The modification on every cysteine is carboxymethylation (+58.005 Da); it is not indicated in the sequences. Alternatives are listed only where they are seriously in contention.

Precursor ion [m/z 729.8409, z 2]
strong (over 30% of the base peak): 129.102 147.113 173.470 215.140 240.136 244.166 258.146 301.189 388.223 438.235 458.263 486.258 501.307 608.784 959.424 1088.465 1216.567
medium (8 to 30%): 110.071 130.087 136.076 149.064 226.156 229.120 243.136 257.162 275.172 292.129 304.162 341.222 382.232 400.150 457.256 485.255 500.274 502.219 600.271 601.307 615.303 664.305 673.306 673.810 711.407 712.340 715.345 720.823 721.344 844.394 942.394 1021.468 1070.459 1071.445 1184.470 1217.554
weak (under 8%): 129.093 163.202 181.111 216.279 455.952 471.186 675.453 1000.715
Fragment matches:
147.113  y1
275.172  y2
438.235  y3
601.307  y4
715.345  y5
844.394  y6
959.424  y7
1088.465  y8
1216.567  y9
608.784  y9++
673.306  y10++
243.136  b2
500.274  b4
615.303  b5
1021.468  b8
129.102  y1-H2O
130.087  y1-NH3
257.162  y2-H2O
258.146  y2-NH3
942.394  y7-NH3
1070.459  y8-H2O
1071.445  y8-NH3
600.271  y9-NH3++
664.305  y10-H2O++
502.219  b8-H2O++
215.140  a2
721.344  precursor-NH3++
292.129  int YQ
136.076  Imm-Y
673.810  y10++ M+1
Best match: LEKEDENYYQK
Match confidence: confident
Could also be: none
PTMs: none; Formula: C64H95N15O24; Calculated mass: 1457.6674 Da; Error: -0.1 ppm; Share of listed intensity explained: 57%; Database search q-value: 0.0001; Taxon: Homo sapiens; Neutral mass: 1457.667 Da; Residues whose order the peaks leave open: none

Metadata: Taxonomy: Homo sapiens. Conditions of this sample: material: immortalized podocytes, streptavidin pulldown; treatment: BioID bait Rac1; genotype: nucleotide-free mutant. Proteolytic enzyme: trypsin. Acquisition was done on Orbitrap Fusion.